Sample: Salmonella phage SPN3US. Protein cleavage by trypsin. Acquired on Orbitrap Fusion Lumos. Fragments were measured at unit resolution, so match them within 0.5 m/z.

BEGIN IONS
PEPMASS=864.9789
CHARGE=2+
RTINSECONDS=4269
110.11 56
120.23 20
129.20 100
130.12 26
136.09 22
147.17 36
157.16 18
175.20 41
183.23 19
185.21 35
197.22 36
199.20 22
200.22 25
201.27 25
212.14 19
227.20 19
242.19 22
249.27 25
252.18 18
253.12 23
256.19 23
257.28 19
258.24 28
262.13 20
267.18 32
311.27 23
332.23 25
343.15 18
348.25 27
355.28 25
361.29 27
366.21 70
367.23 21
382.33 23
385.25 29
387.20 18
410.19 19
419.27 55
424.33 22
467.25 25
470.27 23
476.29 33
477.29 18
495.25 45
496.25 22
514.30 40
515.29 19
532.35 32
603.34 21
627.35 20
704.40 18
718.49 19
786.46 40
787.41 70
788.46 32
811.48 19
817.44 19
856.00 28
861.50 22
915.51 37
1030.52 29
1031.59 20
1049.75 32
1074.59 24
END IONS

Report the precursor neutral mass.
Result 1727.943 Da; calc: (m/z − 1.00728) × 2.

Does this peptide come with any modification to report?
Negative.

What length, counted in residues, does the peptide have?
17 residues long.

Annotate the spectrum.
129.20: y1-H2O, 419.27: y4, 147.17: y1, 532.35: y5, 258.24: y2-NH3, 856.00: p-H2O++, 332.23: y3, 355.28: b3, 1074.59: y11, 470.27: b4, 242.19: b2, 603.34: y6, 627.35: a6, 817.44: y8, 704.40: y7

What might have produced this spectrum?
KLLDNAAADLTAISGQK [confident]

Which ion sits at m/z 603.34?
The peak at m/z 603.34 comes from y6, that is, the last 6 residues (AISGQK), charge 1+.